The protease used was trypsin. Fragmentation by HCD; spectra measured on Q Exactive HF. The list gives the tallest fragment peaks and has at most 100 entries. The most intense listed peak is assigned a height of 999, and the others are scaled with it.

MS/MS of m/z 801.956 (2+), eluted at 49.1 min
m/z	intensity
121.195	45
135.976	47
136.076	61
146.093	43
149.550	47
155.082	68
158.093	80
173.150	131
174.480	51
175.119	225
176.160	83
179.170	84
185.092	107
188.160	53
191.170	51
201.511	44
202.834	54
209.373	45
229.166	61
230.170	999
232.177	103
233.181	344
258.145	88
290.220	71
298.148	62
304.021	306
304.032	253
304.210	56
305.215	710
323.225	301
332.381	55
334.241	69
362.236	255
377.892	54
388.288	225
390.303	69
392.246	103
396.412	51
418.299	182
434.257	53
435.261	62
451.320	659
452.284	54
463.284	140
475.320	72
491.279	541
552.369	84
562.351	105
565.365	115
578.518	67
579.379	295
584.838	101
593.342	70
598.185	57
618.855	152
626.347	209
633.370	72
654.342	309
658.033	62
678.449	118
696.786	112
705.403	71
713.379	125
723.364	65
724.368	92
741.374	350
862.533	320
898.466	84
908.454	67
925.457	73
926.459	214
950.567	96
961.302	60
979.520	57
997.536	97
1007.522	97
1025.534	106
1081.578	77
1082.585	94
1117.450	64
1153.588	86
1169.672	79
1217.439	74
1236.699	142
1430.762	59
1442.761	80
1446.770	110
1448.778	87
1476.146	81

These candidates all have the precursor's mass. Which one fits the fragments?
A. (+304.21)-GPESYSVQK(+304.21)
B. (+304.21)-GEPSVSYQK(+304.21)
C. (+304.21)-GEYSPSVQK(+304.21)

(C)

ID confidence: near certain
Peaks accounted for: y1 = 451.32, y2 = 579.38, y3 = 678.45, y5 = 862.53, b1 = 362.24, b2 = 491.28, b3 = 654.34, b4 = 741.37, b6 = 925.46, y2-NH3 = 562.35, b4-H2O = 723.36, a1 = 334.24, a2 = 463.28, a3 = 626.35, a4 = 713.38, immonium Y = 136.08, intact tag = 305.22